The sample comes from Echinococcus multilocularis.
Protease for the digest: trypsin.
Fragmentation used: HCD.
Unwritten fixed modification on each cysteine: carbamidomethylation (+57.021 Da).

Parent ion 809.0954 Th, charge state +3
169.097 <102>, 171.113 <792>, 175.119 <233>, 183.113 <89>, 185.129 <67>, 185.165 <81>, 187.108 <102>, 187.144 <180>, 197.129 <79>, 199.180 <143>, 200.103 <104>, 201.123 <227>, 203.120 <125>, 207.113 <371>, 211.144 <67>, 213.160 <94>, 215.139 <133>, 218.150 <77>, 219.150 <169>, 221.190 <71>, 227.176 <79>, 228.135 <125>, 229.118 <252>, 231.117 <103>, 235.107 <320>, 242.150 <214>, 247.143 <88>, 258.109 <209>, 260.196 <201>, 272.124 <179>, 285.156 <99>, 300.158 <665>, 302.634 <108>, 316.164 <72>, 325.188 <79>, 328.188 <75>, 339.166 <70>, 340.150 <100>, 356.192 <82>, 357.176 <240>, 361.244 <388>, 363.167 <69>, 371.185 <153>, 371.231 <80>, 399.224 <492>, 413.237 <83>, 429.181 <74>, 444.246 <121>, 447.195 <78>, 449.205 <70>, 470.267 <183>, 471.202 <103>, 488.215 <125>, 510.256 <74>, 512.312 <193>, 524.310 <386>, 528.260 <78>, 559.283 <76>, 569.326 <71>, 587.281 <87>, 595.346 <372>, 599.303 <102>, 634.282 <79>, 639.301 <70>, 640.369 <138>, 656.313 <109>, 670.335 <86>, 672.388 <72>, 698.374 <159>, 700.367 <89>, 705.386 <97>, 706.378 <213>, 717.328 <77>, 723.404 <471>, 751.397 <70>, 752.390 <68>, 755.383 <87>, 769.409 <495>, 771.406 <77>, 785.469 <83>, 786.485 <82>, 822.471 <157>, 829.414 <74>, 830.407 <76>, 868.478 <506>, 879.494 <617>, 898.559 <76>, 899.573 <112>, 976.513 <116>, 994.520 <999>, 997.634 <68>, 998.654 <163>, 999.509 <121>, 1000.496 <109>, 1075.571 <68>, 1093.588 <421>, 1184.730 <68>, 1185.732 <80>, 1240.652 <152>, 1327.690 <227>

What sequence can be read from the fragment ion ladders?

The neutral mass is 2424.264 Da for the 3+ precursor at m/z 809.0954.

y fragments, read from the C-terminus, starting with one water and one proton (19.018):
y2 260.196: +241.178 = possibly K + L/I
y3 361.244: +101.048 = T
y4 524.310: +163.066 = Y
y5 595.346: +71.036 = A
y6 723.404: +128.058 = Q
y7 822.471: +99.067 = V
y8 879.494: +57.023 = G
y9 994.520: +115.026 = D
y10 1093.588: +99.068 = V
y11 1240.652: +147.064 = F
y12 1327.690: +87.038 = S
Delta (MH+ - last y): 1097.58 = a stretch that the mass alone does not identify

b ladder, read from the N-terminal end, beginning with a proton (1.007):
b2 171.113: +170.106 = possibly A + V, or G + L/I
b3 300.158: +129.045 = E
b4 399.224: +99.066 = V
b5 512.312: +113.088 = L/I
b6 640.369: +128.057 = Q
b7 769.409: +129.040 = E
b8 868.478: +99.069 = V
b9 999.509: +131.031 = M

Across the two ladders, b 999.509 to the complement of y 1327.690: 99.08 = V

That gives [gap 170.106]EVLQEVMVSFVDGVQAYT[gap 241.178]; these steps do not settle the rest. Leu and Ile weigh the same, so both are written L.

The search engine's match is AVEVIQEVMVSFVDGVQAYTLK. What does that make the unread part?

- AV: calculated 170.106, observed 170.106
- LK: calculated 241.179, observed 241.178
The peptide's calculated mass is 2424.261 Da.

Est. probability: 0.99
Peak identities:
169.097,int VS-H2O
171.113,b2
185.165,int VI-CO
187.108,int VS
187.144,int TL-CO
197.129,int TL-H2O
200.103,int QA
201.123,int VE-CO
203.120,int VM-CO
207.113,int SF-CO
213.160,int VI
215.139,int TL
219.150,int FV-CO
228.135,int VQ
229.118,int VE
231.117,int VM
235.107,int SF
242.150,int IQ
247.143,int FV
258.109,int QE
260.196,y2
272.124,int VDG
285.156,int GVQ
300.158,b3
328.188,int VEV
339.166,int QEV-H2O
356.192,int GVQA
357.176,int QEV
361.244,y3
363.167,int QAY
371.231,a4
399.224,b4
449.205,int SFVD
488.215,int QEVM
512.312,b5
524.310,y4
595.346,y5
640.369,b6
705.386,y6-H2O
706.378,y6-NH3
723.404,y6
751.397,b7-H2O
752.390,b7-NH3
769.409,b7
822.471,y7
868.478,b8
879.494,y8
976.513,y9-H2O
994.520,y9
999.509,b9
1075.571,y10-H2O
1093.588,y10
1240.652,y11
1327.690,y12